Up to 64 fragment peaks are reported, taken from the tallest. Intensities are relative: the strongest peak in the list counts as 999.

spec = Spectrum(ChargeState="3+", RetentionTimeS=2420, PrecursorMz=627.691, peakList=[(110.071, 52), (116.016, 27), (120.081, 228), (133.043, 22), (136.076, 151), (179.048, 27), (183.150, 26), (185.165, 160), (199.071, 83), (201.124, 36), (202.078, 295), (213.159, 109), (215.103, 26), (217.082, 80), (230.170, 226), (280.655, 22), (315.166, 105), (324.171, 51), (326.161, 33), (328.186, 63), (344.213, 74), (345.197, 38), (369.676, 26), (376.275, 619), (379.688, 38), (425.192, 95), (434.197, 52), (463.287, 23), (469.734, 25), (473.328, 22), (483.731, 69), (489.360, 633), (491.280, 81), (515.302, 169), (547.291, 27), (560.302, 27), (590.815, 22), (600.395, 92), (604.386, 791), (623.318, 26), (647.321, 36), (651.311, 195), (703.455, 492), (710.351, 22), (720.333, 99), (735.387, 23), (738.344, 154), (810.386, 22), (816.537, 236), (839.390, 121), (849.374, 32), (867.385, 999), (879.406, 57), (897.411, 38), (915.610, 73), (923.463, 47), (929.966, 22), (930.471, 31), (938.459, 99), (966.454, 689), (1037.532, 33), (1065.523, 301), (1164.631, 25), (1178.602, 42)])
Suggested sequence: [+229.1629]-NFC[+57.0215]SEVVLVDIK[+229.1629], 0.99
PTMs: a TMT 6/10/11-plex tag on the N-terminus, carbamidomethylation on C3 and a TMT 6/10/11-plex tag on K12
Monoisotopic mass: 1880.0483 Da
Share of listed intensity explained: 79%
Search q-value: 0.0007
Measured neutral mass: 1880.051 Da
Ion assignments: 376.275 y1; 489.360 y2; 604.386 y3; 703.455 y4; 816.537 y5; 915.610 y6; 344.213 b1; 491.280 b2; 651.311 b3; 738.344 b4; 867.385 b5; 966.454 b6; 1065.523 b7; 1178.602 b8; 720.333 b4-H2O; 849.374 b5-H2O; 463.287 a2; 623.318 a3; 710.351 a4; 839.390 a5; 938.459 a6; 1037.532 a7; 185.165 internal-VL-CO; 199.071 internal-SE-H2O; 213.159 internal-VL; 215.103 internal-VD; 217.082 internal-SE; 328.186 internal-EVV; 120.081 Imm-F; 133.043 Imm-C(cam); 230.170 tag ion

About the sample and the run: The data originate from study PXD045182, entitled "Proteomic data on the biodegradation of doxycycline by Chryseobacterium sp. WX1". Sample from Chryseobacterium sp. P567. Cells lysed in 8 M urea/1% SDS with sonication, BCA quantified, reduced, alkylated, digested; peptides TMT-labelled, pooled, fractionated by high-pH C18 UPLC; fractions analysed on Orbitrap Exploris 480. Experimental condition: strain: WX1; material: cells; time: 24 h; medium: doxycycline degradation medium. Protease used: trypsin. Spectra were acquired by HCD fragmentation; the instrument was Orbitrap Exploris 480.